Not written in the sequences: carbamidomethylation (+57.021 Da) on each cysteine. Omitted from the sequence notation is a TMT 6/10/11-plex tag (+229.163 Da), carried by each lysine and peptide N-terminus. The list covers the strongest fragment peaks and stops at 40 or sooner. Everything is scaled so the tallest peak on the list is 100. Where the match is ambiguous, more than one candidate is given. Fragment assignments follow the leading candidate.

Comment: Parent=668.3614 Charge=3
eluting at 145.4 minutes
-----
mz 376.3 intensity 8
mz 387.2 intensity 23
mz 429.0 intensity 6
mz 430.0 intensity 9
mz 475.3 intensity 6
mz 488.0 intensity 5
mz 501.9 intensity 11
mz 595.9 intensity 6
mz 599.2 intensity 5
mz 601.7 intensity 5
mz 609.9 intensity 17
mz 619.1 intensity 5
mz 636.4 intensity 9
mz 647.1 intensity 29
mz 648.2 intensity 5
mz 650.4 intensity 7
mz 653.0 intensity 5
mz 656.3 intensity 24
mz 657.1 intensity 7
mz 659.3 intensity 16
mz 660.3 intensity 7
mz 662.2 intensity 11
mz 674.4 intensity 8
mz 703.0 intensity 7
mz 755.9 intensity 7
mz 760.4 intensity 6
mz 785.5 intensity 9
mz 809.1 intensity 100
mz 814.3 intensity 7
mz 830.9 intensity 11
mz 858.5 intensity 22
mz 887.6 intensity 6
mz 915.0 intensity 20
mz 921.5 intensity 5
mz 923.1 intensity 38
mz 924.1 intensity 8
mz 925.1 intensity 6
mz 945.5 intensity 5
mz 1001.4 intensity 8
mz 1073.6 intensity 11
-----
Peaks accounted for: 387.2 -> y3; 599.2 -> y5; 656.3 -> y6; 1001.4 -> y9; 830.9 -> y15^2; 609.9 -> b9^2; 674.4 -> b10^2; 703.0 -> b11^2; 809.1 -> b13^2; 858.5 -> b14^2; 915.0 -> b15^2; 785.5 -> y7 or b5-NH3
Best match: LGVFRAESEEGPDVLR
Confidence: secure
Modified residues: only the fixed ones | Formula: C85[13C]4H144N23[15N]O28 | Monoisotopic mass: 2002.0686 Da | Intensity explained: 50% | Backbone bonds with an ion: 8 of 15 | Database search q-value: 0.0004 | Protein: Protein transport protein SEC23 (Sec23b, A0A8I5ZKS5) | Protein's organism: Rattus norvegicus | Precursor neutral mass: 2002.062 Da | Residues whose order the peaks leave open: G2-E7, S8-E9, P12-D13

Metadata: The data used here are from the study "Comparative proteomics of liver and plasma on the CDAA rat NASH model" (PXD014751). Sample source (organism): Rattus norvegicus. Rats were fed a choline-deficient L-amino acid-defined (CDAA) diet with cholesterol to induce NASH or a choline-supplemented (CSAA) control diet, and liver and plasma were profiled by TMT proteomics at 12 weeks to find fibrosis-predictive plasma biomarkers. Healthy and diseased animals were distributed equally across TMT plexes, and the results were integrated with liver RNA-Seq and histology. Recorded for this sample: strain: Han Wistar (RjHan:WI); time: 12 weeks on diet; diet: CDAA and CSAA animals mixed in one TMT plex. The protein sample was treated with trypsin for digestion. The peptide ions were fragmented by CID; the mass spectrometer was Orbitrap Fusion Lumos. Fragment tolerance: 0.5 m/z.